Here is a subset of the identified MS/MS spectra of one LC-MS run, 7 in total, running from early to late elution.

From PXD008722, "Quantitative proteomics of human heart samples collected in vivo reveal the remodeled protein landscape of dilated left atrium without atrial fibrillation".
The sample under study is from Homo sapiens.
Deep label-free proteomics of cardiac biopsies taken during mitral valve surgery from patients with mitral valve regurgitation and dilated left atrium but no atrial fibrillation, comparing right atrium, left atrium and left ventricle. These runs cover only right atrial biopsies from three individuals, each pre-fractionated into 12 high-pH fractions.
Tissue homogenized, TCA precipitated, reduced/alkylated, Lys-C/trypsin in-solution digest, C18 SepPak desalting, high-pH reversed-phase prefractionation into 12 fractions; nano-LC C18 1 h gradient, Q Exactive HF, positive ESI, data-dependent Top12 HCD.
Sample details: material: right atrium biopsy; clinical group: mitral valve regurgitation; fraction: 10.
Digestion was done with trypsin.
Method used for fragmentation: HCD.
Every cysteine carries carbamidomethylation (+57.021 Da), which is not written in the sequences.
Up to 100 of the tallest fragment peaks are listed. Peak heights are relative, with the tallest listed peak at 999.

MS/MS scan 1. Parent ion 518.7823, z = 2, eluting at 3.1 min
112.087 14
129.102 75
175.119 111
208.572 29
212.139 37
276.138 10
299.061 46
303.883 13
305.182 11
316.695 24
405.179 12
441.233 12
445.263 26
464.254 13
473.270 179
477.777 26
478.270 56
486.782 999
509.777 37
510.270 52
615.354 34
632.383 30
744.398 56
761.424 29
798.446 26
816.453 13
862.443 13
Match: M(+15.99)KESITRR (confidence 99%)
Chemical formula: C41H77N15O14S | Monoisotopic mass: 1035.5495 Da | Bonds covered: 4 of 7 | Protein match: Filamin-C (FLNC, Q14315) | Species: Homo sapiens | Residues the ladder does not order: S4-R7
Identified fragments:
| m/z | ion |
|---|---|
| 112.087 | immonium R-NH3 |
| 175.119 | y1 |
| 212.139 | b2-CH4SO |
| 276.138 | b2 |
| 316.695 | y5 2+ |
| 405.179 | b3 |
| 445.263 | y7 2+ |
| 486.782 | p-CH4SO 2+ |
| 509.777 | p-H2O 2+ |
| 510.270 | p-NH3 2+ |
| 615.354 | y5-NH3 |
| 632.383 | y5 |
| 744.398 | y6-NH3 |
| 761.424 | y6 |
| 798.446 | b7-CH4SO |
| 862.443 | b7 |

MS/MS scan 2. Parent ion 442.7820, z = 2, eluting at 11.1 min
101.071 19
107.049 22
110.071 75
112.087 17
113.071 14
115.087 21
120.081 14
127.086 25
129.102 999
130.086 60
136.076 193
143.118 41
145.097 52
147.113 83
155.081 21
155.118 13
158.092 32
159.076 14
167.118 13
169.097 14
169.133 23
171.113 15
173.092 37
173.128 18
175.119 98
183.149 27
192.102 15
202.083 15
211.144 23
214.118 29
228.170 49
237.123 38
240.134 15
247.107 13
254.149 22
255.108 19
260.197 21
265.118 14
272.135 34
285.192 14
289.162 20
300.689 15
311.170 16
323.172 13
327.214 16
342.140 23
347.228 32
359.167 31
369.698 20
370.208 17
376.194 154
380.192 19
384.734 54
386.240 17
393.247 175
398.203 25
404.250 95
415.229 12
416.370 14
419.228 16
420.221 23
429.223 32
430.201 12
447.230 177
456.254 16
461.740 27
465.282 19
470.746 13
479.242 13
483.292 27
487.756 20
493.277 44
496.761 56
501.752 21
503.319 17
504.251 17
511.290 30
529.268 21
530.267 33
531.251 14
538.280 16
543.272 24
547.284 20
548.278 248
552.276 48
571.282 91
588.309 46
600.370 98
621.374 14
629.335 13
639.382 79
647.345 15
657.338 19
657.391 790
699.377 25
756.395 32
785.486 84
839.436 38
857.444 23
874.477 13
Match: VKGPVGSLK (confidence 99%)
Chemical formula: C40H73N11O11 | Monoisotopic mass: 883.5491 Da | Bonds covered: 8 of 8 | Protein match: Ubiquitin carboxyl-terminal hydrolase 47 (USP47, Q96K76) | Species: Homo sapiens | Residues the ladder does not order: none
Identified fragments:
| m/z | ion |
|---|---|
| 129.102 | y1-H2O |
| 130.086 | y1-NH3 |
| 147.113 | y1 |
| 211.144 | b2-NH3 |
| 228.170 | b2 |
| 254.149 | int GPV |
| 260.197 | y2 |
| 285.192 | b3 |
| 300.689 | y6 2+ |
| 311.170 | int GPVG |
| 347.228 | y3 |
| 384.734 | y8-NH3 2+ |
| 386.240 | y4-H2O |
| 393.247 | y8 2+ |
| 404.250 | y4 |
| 503.319 | y5 |
| 600.370 | y6 |
| 639.382 | y7-H2O |
| 657.391 | y7 |
| 785.486 | y8 |

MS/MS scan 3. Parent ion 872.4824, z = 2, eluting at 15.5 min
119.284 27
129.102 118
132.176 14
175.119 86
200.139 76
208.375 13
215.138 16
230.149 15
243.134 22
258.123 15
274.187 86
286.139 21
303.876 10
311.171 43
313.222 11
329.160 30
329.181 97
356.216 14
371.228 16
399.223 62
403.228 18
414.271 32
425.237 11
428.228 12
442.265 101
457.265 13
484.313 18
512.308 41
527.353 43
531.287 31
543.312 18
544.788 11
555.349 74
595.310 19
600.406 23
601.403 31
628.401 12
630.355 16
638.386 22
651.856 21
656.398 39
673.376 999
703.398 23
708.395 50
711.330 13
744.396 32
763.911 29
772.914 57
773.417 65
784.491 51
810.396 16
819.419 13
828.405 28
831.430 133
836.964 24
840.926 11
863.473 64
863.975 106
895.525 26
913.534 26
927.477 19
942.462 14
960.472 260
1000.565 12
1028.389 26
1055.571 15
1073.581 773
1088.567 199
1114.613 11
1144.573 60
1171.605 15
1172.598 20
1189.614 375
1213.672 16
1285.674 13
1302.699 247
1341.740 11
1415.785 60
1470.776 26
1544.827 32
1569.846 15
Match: AKEILTKESNVQEVR (confidence 99%)
Chemical formula: C74H130N22O26 | Monoisotopic mass: 1742.9527 Da | Bonds covered: 14 of 14 | Residues the ladder does not order: none
Identified fragments:
| m/z | ion |
|---|---|
| 175.119 | y1 |
| 200.139 | b2 |
| 215.138 | int LT |
| 230.149 | int TK |
| 243.134 | int EI |
| 274.187 | y2 |
| 311.171 | b3-H2O |
| 329.181 | b3 |
| 356.216 | int EIL |
| 371.228 | int KEI |
| 403.228 | y3 |
| 414.271 | a4 |
| 425.237 | b4-NH3 |
| 442.265 | b4 |
| 457.265 | int EILT |
| 484.313 | int KEIL |
| 527.353 | a5 |
| 531.287 | y4 |
| 544.788 | y9 2+ |
| 555.349 | b5 |
| 595.310 | y10 2+ |
| 628.401 | a6 |
| 630.355 | y5 |
| 638.386 | b6-H2O |
| 651.856 | y11 2+ |
| 656.398 | b6 |
| 708.395 | y12 2+ |
| 744.396 | y6 |
| 763.911 | y13-H2O 2+ |
| 772.914 | y13 2+ |
| 773.417 | y13 2+ M+1 |
| 784.491 | b7 |
| 831.430 | y7 |
| 836.964 | y14 2+ |
| 863.473 | p-H2O 2+ |
| 863.975 | p-NH3 2+ |
| 895.525 | b8-H2O |
| 913.534 | b8 |
| 942.462 | y8-H2O |
| 960.472 | y8 |
| 1000.565 | b9 |
| 1088.567 | y9 |
| 1114.613 | b10 |
| 1171.605 | y10-H2O |
| 1172.598 | y10-NH3 |
| 1189.614 | y10 |
| 1213.672 | b11 |
| 1285.674 | y11-NH3 |
| 1302.699 | y11 |
| 1341.740 | b12 |
| 1415.785 | y12 |
| 1470.776 | b13 |
| 1544.827 | y13 |
| 1569.846 | b14 |

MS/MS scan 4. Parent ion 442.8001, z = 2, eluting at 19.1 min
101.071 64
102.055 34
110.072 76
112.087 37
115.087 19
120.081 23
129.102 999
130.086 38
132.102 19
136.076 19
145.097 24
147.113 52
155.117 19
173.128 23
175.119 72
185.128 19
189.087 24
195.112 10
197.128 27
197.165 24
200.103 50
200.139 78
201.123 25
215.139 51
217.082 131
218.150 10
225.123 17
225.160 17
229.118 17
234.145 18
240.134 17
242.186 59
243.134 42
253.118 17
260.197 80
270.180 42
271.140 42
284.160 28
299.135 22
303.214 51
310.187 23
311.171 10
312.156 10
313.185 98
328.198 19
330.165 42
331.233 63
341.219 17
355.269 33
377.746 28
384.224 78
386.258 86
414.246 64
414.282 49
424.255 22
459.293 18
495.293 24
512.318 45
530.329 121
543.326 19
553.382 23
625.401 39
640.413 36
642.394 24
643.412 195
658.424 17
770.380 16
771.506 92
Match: IKLAQAKL (confidence 99%)
Chemical formula: C41H77N11O10 | Monoisotopic mass: 883.5855 Da | Bonds covered: 7 of 7 | Protein match: Isocitrate dehydrogenase [NADP] cytoplasmic (IDH1, O75874) | Species: Homo sapiens | Residues the ladder does not order: none
Identified fragments:
| m/z | ion |
|---|---|
| 101.071 | immonium Q |
| 132.102 | y1 |
| 225.160 | b2-NH3 |
| 242.186 | b2 |
| 260.197 | y2 |
| 271.140 | int AQA |
| 313.185 | int LAQ |
| 328.198 | int QAK |
| 331.233 | y3 |
| 355.269 | b3 |
| 377.746 | y7-NH3 2+ |
| 384.224 | int LAQA |
| 386.258 | y7 2+ |
| 459.293 | y4 |
| 530.329 | y5 |
| 625.401 | b6 |
| 643.412 | y6 |
| 771.506 | y7 |

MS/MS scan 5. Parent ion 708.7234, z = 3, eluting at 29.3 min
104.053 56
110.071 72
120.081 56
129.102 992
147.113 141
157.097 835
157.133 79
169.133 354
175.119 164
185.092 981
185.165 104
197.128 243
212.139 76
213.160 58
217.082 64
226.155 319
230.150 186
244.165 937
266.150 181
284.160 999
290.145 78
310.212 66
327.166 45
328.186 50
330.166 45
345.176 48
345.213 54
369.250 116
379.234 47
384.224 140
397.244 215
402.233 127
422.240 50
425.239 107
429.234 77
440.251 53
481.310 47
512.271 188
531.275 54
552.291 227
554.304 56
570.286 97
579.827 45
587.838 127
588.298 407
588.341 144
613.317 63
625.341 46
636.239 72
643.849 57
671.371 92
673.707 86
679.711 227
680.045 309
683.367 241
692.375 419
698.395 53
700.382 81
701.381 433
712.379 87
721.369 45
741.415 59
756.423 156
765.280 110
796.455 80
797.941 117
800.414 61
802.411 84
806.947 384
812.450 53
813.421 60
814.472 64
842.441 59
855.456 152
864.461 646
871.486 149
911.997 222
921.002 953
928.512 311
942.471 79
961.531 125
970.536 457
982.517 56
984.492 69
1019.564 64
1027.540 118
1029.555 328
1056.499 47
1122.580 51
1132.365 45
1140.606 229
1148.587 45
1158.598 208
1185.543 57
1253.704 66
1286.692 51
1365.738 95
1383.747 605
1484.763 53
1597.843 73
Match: SPVLDTKPKETGGILGEGTPK (confidence 99%)
Chemical formula: C93H158N24O32 | Monoisotopic mass: 2123.1474 Da | Bonds covered: 20 of 20 | Protein match: Chloride channel CLIC-like protein 1 (CLCC1, Q96S66) | Species: Homo sapiens | Residues the ladder does not order: none
Identified fragments:
| m/z | ion |
|---|---|
| 129.102 | y1-H2O |
| 147.113 | y1 |
| 157.097 | a2 |
| 169.133 | int PV-CO |
| 185.092 | b2 |
| 185.165 | int VL-CO |
| 197.128 | int PV |
| 212.139 | int TK-H2O |
| 213.160 | int VL |
| 217.082 | int DT |
| 226.155 | y2-H2O |
| 230.150 | int TK |
| 244.165 | y2 |
| 266.150 | b3-H2O |
| 284.160 | b3 |
| 310.212 | int PVL |
| 327.166 | int DTK-H2O |
| 328.186 | y3-NH3 |
| 330.166 | int LDT |
| 345.176 | int DTK |
| 345.213 | y3 |
| 369.250 | a4 |
| 379.234 | b4-H2O |
| 384.224 | y4-H2O |
| 397.244 | b4 |
| 402.233 | y4 |
| 425.239 | int PVLD |
| 429.234 | int VLDT |
| 512.271 | b5 |
| 531.275 | y5 |
| 570.286 | y6-H2O |
| 588.298 | y6 |
| 613.317 | b6 |
| 643.849 | y13 2+ |
| 679.711 | y20 3+ |
| 680.045 | y20 3+ M+1 |
| 683.367 | y7-H2O |
| 692.375 | y14 2+ |
| 701.381 | y7 |
| 741.415 | b7 |
| 756.423 | y15 2+ |
| 796.455 | y8-H2O |
| 797.941 | y16-H2O 2+ |
| 806.947 | y16 2+ |
| 814.472 | y8 |
| 855.456 | y17-H2O 2+ |
| 864.461 | y17 2+ |
| 871.486 | y9 |
| 911.997 | y18-H2O 2+ |
| 921.002 | y18 2+ |
| 928.512 | y10 |
| 961.531 | y19-H2O 2+ |
| 970.536 | y19 2+ |
| 1029.555 | y11 |
| 1158.598 | y12 |
| 1286.692 | y13 |
| 1365.738 | y14-H2O |
| 1383.747 | y14 |

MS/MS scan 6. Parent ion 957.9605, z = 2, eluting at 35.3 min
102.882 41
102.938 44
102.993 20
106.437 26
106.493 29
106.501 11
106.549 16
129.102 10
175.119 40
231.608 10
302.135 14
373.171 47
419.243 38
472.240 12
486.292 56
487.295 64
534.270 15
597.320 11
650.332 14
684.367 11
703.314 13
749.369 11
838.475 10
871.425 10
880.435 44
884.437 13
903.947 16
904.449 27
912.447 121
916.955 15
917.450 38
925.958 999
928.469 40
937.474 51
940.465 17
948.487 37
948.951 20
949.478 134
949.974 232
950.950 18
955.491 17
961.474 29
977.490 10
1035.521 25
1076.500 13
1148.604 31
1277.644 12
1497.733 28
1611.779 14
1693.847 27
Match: M(+15.99)RNGYELSPTAAANFTR (confidence 90%)
Chemical formula: C81H127N25O27S | Monoisotopic mass: 1913.9054 Da | Bonds covered: 8 of 16 | Protein match: Proteasome subunit beta type-2 (PSMB2, P49721) | Species: Homo sapiens | Residues the ladder does not order: G4-Y5, P9-T16
Identified fragments:
| m/z | ion |
|---|---|
| 175.119 | y1 |
| 703.314 | b6-CH4SO |
| 749.369 | y14 2+ |
| 884.437 | y16 2+ |
| 925.958 | p-CH4SO 2+ |
| 948.487 | y9 |
| 948.951 | p-H2O 2+ |
| 1035.521 | y10 |
| 1148.604 | y11 |
| 1277.644 | y12 |
| 1497.733 | y14 |
| 1611.779 | y15 |

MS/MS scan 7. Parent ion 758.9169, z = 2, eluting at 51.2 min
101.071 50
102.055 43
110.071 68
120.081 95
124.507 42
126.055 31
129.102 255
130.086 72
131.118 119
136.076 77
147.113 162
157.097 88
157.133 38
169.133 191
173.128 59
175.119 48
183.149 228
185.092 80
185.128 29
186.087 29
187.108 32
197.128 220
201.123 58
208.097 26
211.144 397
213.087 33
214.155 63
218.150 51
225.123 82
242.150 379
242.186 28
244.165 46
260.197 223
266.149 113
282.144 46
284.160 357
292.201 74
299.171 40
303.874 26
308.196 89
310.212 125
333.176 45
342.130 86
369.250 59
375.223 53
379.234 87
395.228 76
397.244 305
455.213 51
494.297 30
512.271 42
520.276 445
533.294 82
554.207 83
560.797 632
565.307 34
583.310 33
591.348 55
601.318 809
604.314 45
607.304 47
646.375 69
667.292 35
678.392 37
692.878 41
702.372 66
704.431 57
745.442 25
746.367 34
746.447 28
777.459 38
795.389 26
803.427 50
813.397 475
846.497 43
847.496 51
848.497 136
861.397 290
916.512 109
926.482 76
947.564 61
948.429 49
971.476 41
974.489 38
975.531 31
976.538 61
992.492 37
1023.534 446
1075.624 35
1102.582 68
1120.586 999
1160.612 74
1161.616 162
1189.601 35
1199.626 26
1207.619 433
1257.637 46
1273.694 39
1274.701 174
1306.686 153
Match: IPVSPPLPDPEDLK (confidence 99%)
Chemical formula: C70H113N15O22 | Monoisotopic mass: 1515.8185 Da | Bonds covered: 11 of 13 | Protein match: Nascent polypeptide-associated complex subunit alpha, muscle-specific form (NACA, E9PAV3) | Species: Homo sapiens | Residues the ladder does not order: P8-D9, P10-E11
Identified fragments:
| m/z | ion |
|---|---|
| 102.055 | immonium E |
| 129.102 | y1-H2O |
| 130.086 | y1-NH3 |
| 147.113 | y1 |
| 157.097 | int SP-CO |
| 169.133 | int PV-CO |
| 183.149 | a2 |
| 185.092 | int SP |
| 187.108 | int VS |
| 197.128 | int PV |
| 211.144 | b2 |
| 213.087 | int PD |
| 242.186 | y2-H2O |
| 260.197 | y2 |
| 266.149 | int PVS-H2O |
| 282.144 | int SPP |
| 284.160 | int PVS |
| 292.201 | b3-H2O |
| 308.196 | int PPL |
| 310.212 | b3 |
| 342.130 | int DPE |
| 369.250 | a4 |
| 375.223 | y3 |
| 379.234 | b4-H2O |
| 395.228 | int SPPL |
| 397.244 | b4 |
| 455.213 | int PEDL |
| 494.297 | b5 |
| 512.271 | y9 2+ |
| 520.276 | int PPLPD |
| 554.207 | int PDPED |
| 560.797 | y10 2+ |
| 583.310 | y5-H2O |
| 591.348 | b6 |
| 601.318 | y5 |
| 604.314 | y11 2+ |
| 667.292 | int PDPEDL |
| 702.372 | y13 2+ |
| 704.431 | b7 |
| 795.389 | y7-H2O |
| 813.397 | y7 |
| 916.512 | b9 |
| 926.482 | y8 |
| 1023.534 | y9 |
| 1102.582 | y10-H2O |
| 1120.586 | y10 |
| 1189.601 | y11-H2O |
| 1207.619 | y11 |
| 1257.637 | b12 |
| 1306.686 | y12 |